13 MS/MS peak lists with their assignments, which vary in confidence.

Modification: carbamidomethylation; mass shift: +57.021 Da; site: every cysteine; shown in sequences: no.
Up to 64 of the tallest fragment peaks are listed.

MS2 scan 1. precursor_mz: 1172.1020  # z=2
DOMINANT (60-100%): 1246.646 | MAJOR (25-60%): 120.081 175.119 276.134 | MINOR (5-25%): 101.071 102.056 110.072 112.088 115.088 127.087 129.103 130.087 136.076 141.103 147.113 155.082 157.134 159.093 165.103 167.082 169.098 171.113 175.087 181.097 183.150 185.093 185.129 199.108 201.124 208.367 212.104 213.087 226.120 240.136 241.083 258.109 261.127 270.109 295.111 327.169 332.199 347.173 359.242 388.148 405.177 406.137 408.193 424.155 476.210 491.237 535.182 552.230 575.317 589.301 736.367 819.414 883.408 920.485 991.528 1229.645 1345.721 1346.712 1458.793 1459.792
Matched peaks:
mz,ion
175.119,y1
359.242,y3
575.317,y5
920.485,y8
991.528,y9
1246.646,y12
1345.721,y13
1458.793,y14
185.129,b2
332.199,b3
589.301,b5
736.367,b6
883.408,b7
157.134,a2
240.136,internal AAP
327.169,internal PSAA
347.173,internal AFQ
405.177,internal FQE
424.155,internal EFM[+15.9949]
101.071,Q immonium
102.056,E immonium
112.088,R-NH3 immonium
120.081,F immonium
1459.792,y14 13C
First choice: LAFQEFM[+15.9949]IVPSAAPTFSEALR selected as M+2 (99%)
PTMs: oxidation on M7
Calculated mass: 2340.1824 Da
Intensity explained: 50%

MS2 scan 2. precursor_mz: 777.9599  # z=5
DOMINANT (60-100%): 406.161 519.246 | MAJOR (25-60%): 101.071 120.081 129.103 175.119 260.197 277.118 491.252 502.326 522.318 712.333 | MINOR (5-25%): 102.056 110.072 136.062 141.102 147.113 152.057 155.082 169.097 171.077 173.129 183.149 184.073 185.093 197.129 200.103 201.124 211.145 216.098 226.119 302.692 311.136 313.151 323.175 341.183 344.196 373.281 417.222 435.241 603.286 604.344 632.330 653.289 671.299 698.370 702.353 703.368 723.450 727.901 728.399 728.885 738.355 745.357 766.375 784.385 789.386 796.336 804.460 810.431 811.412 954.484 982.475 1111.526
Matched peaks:
mz,ion
175.119,y1
522.318,y4
810.431,y7
982.475,y9
1111.526,y10
712.333,y13^2
745.357,y22^3
671.299,b7
784.385,b8
653.289,b7-H2O
766.375,b8-H2O
101.071,a1
200.103,internal AAG
313.151,internal PSQ
341.183,internal PDK
102.056,E immonium
110.072,H immonium
First choice: QGTESPALATSST[+79.9663]PDKPASLAAGNEPSQEGDSSNPHIR selected as M+1 (20%) or QGTESPALATS[+79.9663]STPDKPASLAAGNEPSQEGDSSNPHIR selected as M+1 (10%) or QGTESPALATSSTPDKPAS[+79.9663]LAAGNEPSQEGDSSNPHIR selected as M+1 (10%) or QGTESPALATSS[+79.9663]TPDKPASLAAGNEPSQEGDSSNPHIR selected as M+1 (10%)

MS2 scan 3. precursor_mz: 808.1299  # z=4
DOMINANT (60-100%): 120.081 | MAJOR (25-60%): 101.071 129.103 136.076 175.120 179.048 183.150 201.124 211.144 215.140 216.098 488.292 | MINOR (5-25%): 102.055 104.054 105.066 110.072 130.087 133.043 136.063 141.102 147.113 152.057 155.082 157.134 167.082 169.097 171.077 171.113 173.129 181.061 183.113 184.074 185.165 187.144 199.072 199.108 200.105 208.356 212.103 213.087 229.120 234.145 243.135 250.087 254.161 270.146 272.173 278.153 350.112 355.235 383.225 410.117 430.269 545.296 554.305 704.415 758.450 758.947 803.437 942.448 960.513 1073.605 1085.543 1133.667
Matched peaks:
mz,ion
147.113,y1
278.153,y2
488.292,y4
803.437,y7
216.098,b2
129.103,y1-H2O
130.087,y1-NH3
199.072,b2-NH3
101.071,Q immonium
102.055,E immonium
104.054,M immonium
110.072,H immonium
First choice: SQGT[+79.9663]STPIHNILQNEN[+0.9840]GPDLDIDSIPIMK selected as M+1 (35%) or SQGT[+79.9663]STPIHN[+0.9840]ILQNENGPDLDIDSIPIMK selected as M+1 (5%) or SQGT[+79.9663]STPIHNILQN[+0.9840]ENGPDLDIDSIPIMK selected as M+1 (5%)

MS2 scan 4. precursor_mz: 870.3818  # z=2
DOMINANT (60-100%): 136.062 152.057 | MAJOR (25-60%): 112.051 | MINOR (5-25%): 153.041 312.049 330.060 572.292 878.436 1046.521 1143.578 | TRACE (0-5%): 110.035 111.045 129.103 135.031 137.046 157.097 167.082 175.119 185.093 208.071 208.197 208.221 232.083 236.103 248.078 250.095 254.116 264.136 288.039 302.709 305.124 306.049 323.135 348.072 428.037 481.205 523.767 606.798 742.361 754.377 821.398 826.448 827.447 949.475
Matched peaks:
mz,ion
175.119,y1
878.436,y10
949.475,y11
1046.521,y12
523.767,y12^2
1143.578,y13
572.292,y13^2
606.798,y14-H3PO4^2
742.361,y17-H3PO4^2
First choice: ASSPSS[+79.9663]PPAGGSTGVSSAR (70%) or ASS[+79.9663]PSSPPAGGSTGVSSAR (10%) or ASSPS[+79.9663]SPPAGGSTGVSSAR (10%)

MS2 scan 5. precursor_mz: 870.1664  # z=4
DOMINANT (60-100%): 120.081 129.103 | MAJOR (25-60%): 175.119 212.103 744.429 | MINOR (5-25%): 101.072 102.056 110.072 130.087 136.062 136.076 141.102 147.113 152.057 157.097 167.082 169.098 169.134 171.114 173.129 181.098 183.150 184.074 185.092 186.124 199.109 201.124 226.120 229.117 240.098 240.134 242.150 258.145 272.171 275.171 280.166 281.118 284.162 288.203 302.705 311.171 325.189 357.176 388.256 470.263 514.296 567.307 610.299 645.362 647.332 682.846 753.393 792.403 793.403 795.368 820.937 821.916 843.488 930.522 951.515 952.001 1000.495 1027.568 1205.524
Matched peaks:
mz,ion
147.113,y1
275.171,y2
388.256,y3
645.362,y5
744.429,y6
843.488,y7
930.522,y8
1027.568,y9
514.296,y9^2
1205.524,b11
129.103,y1-H2O
130.087,y1-NH3
258.145,y2-NH3
199.109,b2-NH3
610.299,b6-H3PO4
212.103,internal GGP
284.162,internal PSV
325.189,internal PNL
357.176,internal VEQ
470.263,internal NLLE
101.072,Q immonium
102.056,E immonium
120.081,F immonium
First choice: KSNPNS[+79.9663]PATVEPNLLEADFDDGGPSVVEQIQK selected as M+2 (70%) or KS[+79.9663]NPNSPATVEPNLLEADFDDGGPSVVEQIQK selected as M+2 (10%)

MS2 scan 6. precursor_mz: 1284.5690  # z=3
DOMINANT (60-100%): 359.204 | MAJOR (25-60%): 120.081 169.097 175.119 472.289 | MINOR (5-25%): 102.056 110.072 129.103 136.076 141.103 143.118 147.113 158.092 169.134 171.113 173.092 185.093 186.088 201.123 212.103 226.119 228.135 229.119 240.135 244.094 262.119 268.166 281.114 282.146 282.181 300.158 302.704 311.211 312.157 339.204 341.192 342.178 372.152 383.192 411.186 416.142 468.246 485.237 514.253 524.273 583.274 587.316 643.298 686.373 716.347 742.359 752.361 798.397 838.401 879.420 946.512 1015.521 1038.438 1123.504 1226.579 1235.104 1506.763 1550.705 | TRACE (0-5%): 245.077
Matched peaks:
mz,ion
175.119,y1
359.204,y3
472.289,y4
587.316,y5
879.420,y7
186.088,b2
372.152,b4
485.237,b5
341.192,y3-H2O
342.178,y3-NH3
228.135,y4-NH3^2
1038.438,y19-H3PO4^2
158.092,a2
226.119,internal PAG
240.135,internal APA
268.166,internal GLP
282.146,internal EGL-H2O
282.181,internal LAP
300.158,internal EGL
339.204,internal APAV
468.246,internal PAGLE
514.253,internal PTTVD
583.274,internal PAGLED
643.298,internal PTTVDE
102.056,E immonium
136.076,Y immonium
First choice: NAEGLPTTVDEVLAPAVPAGLEDGES[+79.9663]DDEYEDIPSR selected as M+1 (85%) or NAEGLPT[+79.9663]TVDEVLAPAVPAGLEDGESDDEYEDIPSR selected as M+1 (5%)
PTMs: phosphorylation on S26
Calculated mass: 3849.6993 Da
Intensity explained: 47%

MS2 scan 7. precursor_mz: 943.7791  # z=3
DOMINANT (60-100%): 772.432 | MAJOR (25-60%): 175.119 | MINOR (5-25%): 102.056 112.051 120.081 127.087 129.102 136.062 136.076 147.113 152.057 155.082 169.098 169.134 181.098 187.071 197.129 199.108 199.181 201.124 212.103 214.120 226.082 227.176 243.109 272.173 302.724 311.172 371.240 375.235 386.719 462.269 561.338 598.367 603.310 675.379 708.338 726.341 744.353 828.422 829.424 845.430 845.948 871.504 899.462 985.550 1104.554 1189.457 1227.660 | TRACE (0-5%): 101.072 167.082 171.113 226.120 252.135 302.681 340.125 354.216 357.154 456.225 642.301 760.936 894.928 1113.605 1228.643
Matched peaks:
mz,ion
175.119,y1
375.235,y3
462.269,y4
561.338,y5
675.379,y6
772.432,y7
386.719,y7^2
871.504,y8
985.550,y9
1113.605,y10
1227.660,y11
201.124,b2
744.353,b9-H3PO4
127.087,internal PG-CO
155.082,internal PG
169.134,internal VP-CO
197.129,internal VP
212.103,internal PN
214.120,internal VN
243.109,internal NQ
252.135,internal PPG
311.172,internal NVP
357.154,internal NQN
456.225,internal VNQN
101.072,Q immonium
136.076,Y immonium
First choice: ISGTGSGTT[+79.9663]PPGSTYGVNQNVPNVSSLR selected as M+2 (35%) or ISGTGSGT[+79.9663]TPPGSTYGVNQNVPNVSSLR selected as M+2 (10%) or ISGTGS[+79.9663]GTTPPGSTYGVNQNVPNVSSLR selected as M+2 (10%) or ISGTGSGTTPPGST[+79.9663]YGVNQNVPNVSSLR selected as M+2 (10%)

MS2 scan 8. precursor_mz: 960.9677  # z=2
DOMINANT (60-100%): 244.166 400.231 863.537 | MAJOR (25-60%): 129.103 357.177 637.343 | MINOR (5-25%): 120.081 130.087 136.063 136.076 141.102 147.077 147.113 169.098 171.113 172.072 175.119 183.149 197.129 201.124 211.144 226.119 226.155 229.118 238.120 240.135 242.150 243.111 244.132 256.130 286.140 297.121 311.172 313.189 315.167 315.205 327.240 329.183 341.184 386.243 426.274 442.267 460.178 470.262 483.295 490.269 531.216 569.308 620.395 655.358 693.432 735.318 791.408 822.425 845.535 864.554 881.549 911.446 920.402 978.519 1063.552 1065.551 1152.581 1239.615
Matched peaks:
mz,ion
175.119,y1
400.231,y3
735.318,y6
920.402,y9
229.118,b2
470.262,b5
637.343,y6-H3PO4
822.425,y9-H3PO4
978.519,y11-H3PO4
1065.551,y12-H3PO4
1152.581,y13-H3PO4
1239.615,y14-H3PO4
201.124,a2
442.267,a5
226.119,internal GAP
242.150,internal LGA
286.140,internal DLG
329.183,internal GAIS
357.177,internal DLGA
First choice: LDLGAISSSGVGGAPGT[+79.9663]PQR selected as M+1 (85%)
PTMs: phosphorylation on T17
Calculated mass: 1918.9150 Da
Intensity explained: 37%

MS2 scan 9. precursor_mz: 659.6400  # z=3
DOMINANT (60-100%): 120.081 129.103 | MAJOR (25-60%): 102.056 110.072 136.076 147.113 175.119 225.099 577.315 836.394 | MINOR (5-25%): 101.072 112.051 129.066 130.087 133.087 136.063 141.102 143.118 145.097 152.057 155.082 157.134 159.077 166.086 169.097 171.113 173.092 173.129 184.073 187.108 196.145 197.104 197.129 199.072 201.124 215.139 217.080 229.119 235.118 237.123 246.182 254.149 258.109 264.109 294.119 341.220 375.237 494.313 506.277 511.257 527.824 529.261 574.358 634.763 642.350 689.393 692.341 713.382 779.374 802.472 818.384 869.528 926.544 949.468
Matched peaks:
mz,ion
175.119,y1
375.237,y3
506.277,y4
577.315,y5
692.341,y6
779.374,y7
836.394,y8
818.384,y8-H2O
258.109,b3-H2O
529.261,b6-H3PO4
642.350,b7-H3PO4
713.382,b8-H3PO4
102.056,E immonium
First choice: SSTLS[+79.9663]ALASELGSDAMSIR selected as M+1 (35%) or S[+79.9663]STLSALASELGSDAMSIR selected as M+1 (30%) or SS[+79.9663]TLSALASELGSDAMSIR selected as M+1 (20%) or SST[+79.9663]LSALASELGSDAMSIR selected as M+1 (10%)

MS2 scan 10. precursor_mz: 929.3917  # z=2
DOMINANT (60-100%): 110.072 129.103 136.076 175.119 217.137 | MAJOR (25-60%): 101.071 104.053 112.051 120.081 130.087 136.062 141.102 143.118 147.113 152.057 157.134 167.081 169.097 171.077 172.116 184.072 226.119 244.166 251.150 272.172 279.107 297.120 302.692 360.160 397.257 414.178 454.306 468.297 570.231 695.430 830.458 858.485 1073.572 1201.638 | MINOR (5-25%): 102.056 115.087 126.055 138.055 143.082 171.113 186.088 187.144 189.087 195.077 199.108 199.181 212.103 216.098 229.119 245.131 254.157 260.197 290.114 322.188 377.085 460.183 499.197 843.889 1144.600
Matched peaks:
mz,ion
147.113,y1
260.197,y2
397.257,y3
468.297,y4
695.430,y7
858.485,y8
1073.572,y11
1144.600,y12
1201.638,y13
129.103,y1-H2O
130.087,y1-NH3
186.088,internal GAG
216.098,internal AGS
322.188,internal IAH
110.072,H immonium
136.076,Y immonium
First choice: S[+79.9663]GTS[+79.9663]YGAGSAYGGIAHLK selected as M+1 (30%) or S[+79.9663]GT[+79.9663]SYGAGSAYGGIAHLK selected as M+1 (20%) or SGT[+79.9663]S[+79.9663]YGAGSAYGGIAHLK selected as M+1 (15%) or S[+79.9663]GTSY[+79.9663]GAGSAYGGIAHLK selected as M+1 (10%)

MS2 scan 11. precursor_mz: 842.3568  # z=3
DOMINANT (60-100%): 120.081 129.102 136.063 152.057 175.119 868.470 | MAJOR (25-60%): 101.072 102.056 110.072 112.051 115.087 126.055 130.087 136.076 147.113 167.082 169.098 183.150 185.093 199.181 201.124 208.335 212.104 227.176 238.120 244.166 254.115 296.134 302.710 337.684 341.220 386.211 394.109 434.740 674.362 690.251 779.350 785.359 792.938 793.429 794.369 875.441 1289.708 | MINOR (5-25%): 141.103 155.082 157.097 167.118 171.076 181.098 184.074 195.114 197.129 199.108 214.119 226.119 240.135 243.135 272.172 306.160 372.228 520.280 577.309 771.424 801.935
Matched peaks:
mz,ion
175.119,y1
577.309,y5
674.362,y6
337.684,y6^2
386.211,y7^2
868.470,y8
434.740,y8^2
167.082,b2-H3PO4
254.115,b3-H3PO4
240.135,internal PAA
120.081,F immonium
136.076,Y immonium
First choice: S[+79.9663]PSVNTFSTVS[+79.9663]SGGGMPPPPAAYR selected as M+1 (10%) or S[+79.9663]PSVNTFSTVSS[+79.9663]GGGMPPPPAAYR selected as M+1 (10%) or SPS[+79.9663]VNTFSTVS[+79.9663]SGGGMPPPPAAYR selected as M+1 (5%) or S[+79.9663]PSVNT[+79.9663]FSTVSSGGGMPPPPAAYR selected as M+1 (5%)

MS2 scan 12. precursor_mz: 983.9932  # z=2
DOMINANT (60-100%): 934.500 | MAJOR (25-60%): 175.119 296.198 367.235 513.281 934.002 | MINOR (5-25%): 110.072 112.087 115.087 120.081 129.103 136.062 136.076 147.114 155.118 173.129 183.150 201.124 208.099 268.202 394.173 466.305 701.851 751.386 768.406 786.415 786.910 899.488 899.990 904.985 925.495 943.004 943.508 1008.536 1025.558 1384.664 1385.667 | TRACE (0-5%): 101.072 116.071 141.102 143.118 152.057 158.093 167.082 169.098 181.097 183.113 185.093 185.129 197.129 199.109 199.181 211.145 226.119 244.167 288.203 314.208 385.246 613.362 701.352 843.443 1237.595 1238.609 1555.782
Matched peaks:
mz,ion
175.119,y1
288.203,y2
768.406,y6
1025.558,y8
513.281,y8^2
701.352,y11^2
899.488,y15^2
394.173,b3
158.093,y1-NH3
751.386,y6-NH3
1008.536,y8-NH3
1237.595,y10-NH3
1384.664,y11-NH3
183.113,b2-H3PO4
296.198,b3-H3PO4
367.235,b4-H3PO4
466.305,b5-H3PO4
934.002,p-H3PO4^2
185.129,internal IA
112.087,R-NH3 immonium
120.081,F immonium
136.076,Y immonium
701.851,y11^2 13C
899.990,y15^2 13C
934.500,p-H3PO4^2 13C
1238.609,y10-NH3 13C
1385.667,y11-NH3 13C
First choice: S[+79.9663]LIAVFNDTRPYGYLR selected as M+2 (75%)

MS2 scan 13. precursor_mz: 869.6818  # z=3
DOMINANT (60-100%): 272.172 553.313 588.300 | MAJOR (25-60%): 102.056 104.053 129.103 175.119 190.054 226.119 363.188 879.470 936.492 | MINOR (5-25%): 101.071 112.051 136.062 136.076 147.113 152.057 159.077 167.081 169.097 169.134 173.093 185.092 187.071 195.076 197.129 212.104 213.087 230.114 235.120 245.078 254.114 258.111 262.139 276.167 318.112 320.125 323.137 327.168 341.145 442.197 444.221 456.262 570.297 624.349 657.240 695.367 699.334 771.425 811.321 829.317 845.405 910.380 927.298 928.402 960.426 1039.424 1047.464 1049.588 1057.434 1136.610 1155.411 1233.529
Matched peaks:
mz,ion
147.113,y1
262.139,y2
363.188,y3
588.300,y5
845.405,y7
960.426,y8
1047.464,y9
1233.529,y11
173.093,b2
927.298,b8
1155.411,b10
129.103,y1-H2O
570.297,y5-H2O
699.334,y6-NH3
829.317,b8-H3PO4
928.402,b9-H3PO4
1057.434,b10-H3PO4
258.111,internal ADA
327.168,internal PQT
442.197,internal PQTD
101.071,Q immonium
102.056,E immonium
104.053,M immonium
First choice: TAVS[+79.9663]EDEDVEM[+15.9949]ADASDEQPQTDK selected as M+1 (85%)
PTMs: phosphorylation on S4 and oxidation on M11
Calculated mass: 2604.9898 Da
Intensity explained: 40%

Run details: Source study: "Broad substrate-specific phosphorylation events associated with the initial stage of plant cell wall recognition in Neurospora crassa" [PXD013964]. Sample organism: Neurospora crassa. Digestion was done with trypsin. MS/MS acquired on Q Exactive.